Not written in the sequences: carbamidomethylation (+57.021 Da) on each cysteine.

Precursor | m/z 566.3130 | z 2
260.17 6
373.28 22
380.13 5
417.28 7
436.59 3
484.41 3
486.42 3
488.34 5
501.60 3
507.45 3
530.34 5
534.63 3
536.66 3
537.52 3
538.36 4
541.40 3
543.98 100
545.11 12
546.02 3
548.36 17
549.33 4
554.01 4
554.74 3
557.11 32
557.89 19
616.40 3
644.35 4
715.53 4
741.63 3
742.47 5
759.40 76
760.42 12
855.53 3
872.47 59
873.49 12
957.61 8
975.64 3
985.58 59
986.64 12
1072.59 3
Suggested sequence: RMEQVDLIK (0.99)
Modified residues: none; Formula: C48H86N14O15S; Monoisotopic mass: 1130.6118 Da; Error: -0.3 ppm; Share of listed intensity explained: 58%; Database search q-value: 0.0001; Organism: Staphylococcus aureus; Residues the ladder does not order: M2-E3, Q4-V5
Assignments: y(3) (373.28), b(3) (417.28), precursor-18^2+ (557.11), a(5) (616.40), b(5) (644.35), y(6) (715.53), b(6)-17 (742.47), b(6) (759.40), b(6) M+1 (760.42), b(7)-17 (855.53), b(7) (872.47), b(7) M+1 (873.49), y(8) (975.64), b(8) (985.58), b(8) M+1 (986.64)

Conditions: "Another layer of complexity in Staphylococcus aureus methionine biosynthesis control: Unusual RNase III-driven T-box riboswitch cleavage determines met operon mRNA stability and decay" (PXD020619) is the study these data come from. Species of origin: Staphylococcus aureus subsp. aureus str. Newman. The enzyme used for digestion was trypsin. Precursors were fragmented using CID. Fragment masses are of low resolution, good to about 0.5 m/z.